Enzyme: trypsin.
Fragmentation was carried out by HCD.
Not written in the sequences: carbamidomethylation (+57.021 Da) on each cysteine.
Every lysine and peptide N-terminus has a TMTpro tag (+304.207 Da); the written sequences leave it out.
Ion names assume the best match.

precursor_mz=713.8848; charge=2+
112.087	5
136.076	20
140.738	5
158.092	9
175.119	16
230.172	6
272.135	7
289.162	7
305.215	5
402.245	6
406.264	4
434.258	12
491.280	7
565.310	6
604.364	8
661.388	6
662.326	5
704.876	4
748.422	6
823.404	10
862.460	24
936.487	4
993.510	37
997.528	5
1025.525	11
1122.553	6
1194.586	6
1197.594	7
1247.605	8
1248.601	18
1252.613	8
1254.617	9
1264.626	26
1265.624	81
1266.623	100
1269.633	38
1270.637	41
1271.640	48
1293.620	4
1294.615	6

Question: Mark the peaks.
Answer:
175.119: y1
289.162: y3
402.245: y4
565.310: y5
823.404: y8
936.487: y9
993.510: y10
434.258: b1
491.280: b2
604.364: b3
661.388: b4
748.422: b5
862.460: b6
1025.525: b7
158.092: y1-NH3
272.135: y3-NH3
662.326: y6-NH3
406.264: a1
997.528: a7
704.876: parent-H2O(2+)
112.087: imm R-NH3
136.076: imm Y
305.215: cleaved tag

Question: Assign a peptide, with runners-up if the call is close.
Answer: EGLGSNYLGGR
Posterior probability: 99%
Runners-up: nothing close

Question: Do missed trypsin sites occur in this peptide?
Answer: There are none.